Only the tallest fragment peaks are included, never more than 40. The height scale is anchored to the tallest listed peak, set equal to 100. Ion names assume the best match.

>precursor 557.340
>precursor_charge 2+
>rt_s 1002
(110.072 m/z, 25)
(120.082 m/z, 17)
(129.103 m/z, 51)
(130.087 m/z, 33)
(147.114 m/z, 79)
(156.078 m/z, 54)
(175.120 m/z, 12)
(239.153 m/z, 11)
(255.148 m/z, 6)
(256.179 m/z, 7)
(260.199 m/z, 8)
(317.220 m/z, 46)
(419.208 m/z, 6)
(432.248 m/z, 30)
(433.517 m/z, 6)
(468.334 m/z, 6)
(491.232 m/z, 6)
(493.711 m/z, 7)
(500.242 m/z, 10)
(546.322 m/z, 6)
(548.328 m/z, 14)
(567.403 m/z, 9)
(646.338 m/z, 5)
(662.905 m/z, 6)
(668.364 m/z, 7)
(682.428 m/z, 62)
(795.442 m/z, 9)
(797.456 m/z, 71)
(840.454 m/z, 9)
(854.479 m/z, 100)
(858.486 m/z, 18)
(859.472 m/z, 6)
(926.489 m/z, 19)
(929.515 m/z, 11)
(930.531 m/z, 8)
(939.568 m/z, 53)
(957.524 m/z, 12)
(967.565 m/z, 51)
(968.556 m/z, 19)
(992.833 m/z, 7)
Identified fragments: 147.114 y1 | 260.199 y2 | 317.220 y3 | 432.248 y4 | 646.338 y6 | 256.179 b2 | 468.334 b4 | 567.403 b5 | 682.428 b6 | 797.456 b7 | 854.479 b8 | 967.565 b9 | 129.103 y1-H2O | 130.087 y1-NH3 | 239.153 b2-NH3 | 939.568 a9 | 548.328 p-H2O++
Likeliest peptide: VRVIVDDGIK [confident]
Modifications: none | Chemical formula: C49H88N14O15 | Intensity explained: 69% | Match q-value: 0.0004

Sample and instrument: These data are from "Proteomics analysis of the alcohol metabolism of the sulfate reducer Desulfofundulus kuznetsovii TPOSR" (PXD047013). The sample under study is from Desulfofundulus sp. TPOSR. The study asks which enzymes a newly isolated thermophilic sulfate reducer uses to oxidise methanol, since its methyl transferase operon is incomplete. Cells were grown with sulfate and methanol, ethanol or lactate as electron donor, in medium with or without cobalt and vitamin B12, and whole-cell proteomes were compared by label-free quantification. The sample: strain: TPOSR (DSM 110707); genome: GCF_011393055.1; material: cells; treatment: methanol (20 mM) as electron donor; time: mid-exponential phase. Cleavage enzyme: trypsin. Fragment spectra were generated by HCD and measured on Orbitrap Exploris 480.